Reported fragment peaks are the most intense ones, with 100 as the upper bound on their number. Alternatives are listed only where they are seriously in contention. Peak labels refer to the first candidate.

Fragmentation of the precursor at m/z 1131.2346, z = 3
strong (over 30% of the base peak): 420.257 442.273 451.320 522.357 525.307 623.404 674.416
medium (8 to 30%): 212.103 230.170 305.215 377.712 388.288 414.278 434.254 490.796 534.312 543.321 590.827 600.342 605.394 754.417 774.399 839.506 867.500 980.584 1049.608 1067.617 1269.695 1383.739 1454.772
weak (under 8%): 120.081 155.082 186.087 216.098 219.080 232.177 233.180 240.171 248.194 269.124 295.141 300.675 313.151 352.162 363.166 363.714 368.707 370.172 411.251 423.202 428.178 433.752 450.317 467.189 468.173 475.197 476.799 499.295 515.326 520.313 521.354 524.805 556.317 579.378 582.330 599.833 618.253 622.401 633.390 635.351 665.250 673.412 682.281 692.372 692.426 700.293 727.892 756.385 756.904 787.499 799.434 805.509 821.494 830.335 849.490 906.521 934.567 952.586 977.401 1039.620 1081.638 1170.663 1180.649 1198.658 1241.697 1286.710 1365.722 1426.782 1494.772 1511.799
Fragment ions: 1067.62 (y(7)), 534.31 (y(7)++), 1383.74 (y(11)), 692.37 (y(11)++), 1454.77 (y(12)), 727.89 (y(12)++), 1511.80 (y(13)), 434.25 (b(1)), 525.31 (y(7)-H2O++), 1365.72 (y(11)-H2O), 1494.77 (y(13)-NH3), 305.22 (intact tag)
Proposed peptides: {"[TMTpro]-EEDPGHALEETPPSSGAAGSTTSTGK[TMTpro]NR": "tentative, 60%"}
Precursor neutral mass: 3390.682 Da

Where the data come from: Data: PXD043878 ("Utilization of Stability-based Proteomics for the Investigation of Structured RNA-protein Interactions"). The origin of the sample is Homo sapiens. Sample conditions: strain: LNCaP; material: nuclear lysate. Cleavage enzyme: trypsin. Fragmentation by HCD; spectra measured on Orbitrap Exploris 480.